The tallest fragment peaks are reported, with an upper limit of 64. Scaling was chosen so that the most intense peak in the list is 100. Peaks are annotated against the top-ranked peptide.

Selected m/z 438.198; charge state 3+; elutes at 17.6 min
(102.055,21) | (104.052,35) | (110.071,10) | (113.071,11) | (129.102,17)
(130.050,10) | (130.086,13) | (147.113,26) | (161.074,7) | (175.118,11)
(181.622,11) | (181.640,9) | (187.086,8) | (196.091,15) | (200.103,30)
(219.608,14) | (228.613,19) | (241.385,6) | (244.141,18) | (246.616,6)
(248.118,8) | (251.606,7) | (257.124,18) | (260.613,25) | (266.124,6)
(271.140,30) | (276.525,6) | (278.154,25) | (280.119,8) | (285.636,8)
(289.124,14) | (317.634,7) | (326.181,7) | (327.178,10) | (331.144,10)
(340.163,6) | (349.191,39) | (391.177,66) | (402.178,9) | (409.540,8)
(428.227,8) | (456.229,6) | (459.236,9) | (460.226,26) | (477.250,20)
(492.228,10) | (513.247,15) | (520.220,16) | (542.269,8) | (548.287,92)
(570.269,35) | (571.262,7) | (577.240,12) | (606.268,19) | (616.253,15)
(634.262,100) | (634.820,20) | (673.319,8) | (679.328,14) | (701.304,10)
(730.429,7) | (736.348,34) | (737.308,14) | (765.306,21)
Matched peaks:
147.113  y1
278.154  y2
349.191  y3
477.250  y4
548.287  y5
679.328  y6
340.163  y6++
736.348  y7
244.141  b2
391.177  b3
196.091  b3++
520.220  b4
260.613  b4++
577.240  b5
289.124  b5++
634.262  b6
317.634  b6++
765.306  b7
129.102  y1-H2O
130.086  y1-NH3
459.236  y4-H2O
460.226  y4-NH3
327.178  b3-CH4SO
187.086  b3-H2O++
251.606  b4-H2O++
280.119  b5-H2O++
616.253  b6-H2O
701.304  b7-CH4SO
606.268  a6
737.308  a7
200.103  int. AQ
271.140  int. AQA
331.144  int. MAQ
402.178  int. MAQA
102.055  immonium E
104.052  immonium M
Interpretation: RSM[Oxidation]EGGMAQAMK
ID confidence: 99%
Lower-ranked matches: none
Chemical formula: C50H89N17O18S3; Theoretical neutral mass: 1311.5734 Da; Neutral mass: 1311.572 Da; Residues the ladder does not order: R1-S2

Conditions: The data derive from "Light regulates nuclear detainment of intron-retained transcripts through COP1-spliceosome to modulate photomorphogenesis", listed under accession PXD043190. This one is from Arabidopsis thaliana. The sample: genotype: DCS1 overexpression (YFP tag); treatment: immunoprecipitation bait DCS1 (YFP tag). Enzyme: trypsin. Spectra were recorded on Orbitrap Fusion using HCD fragmentation.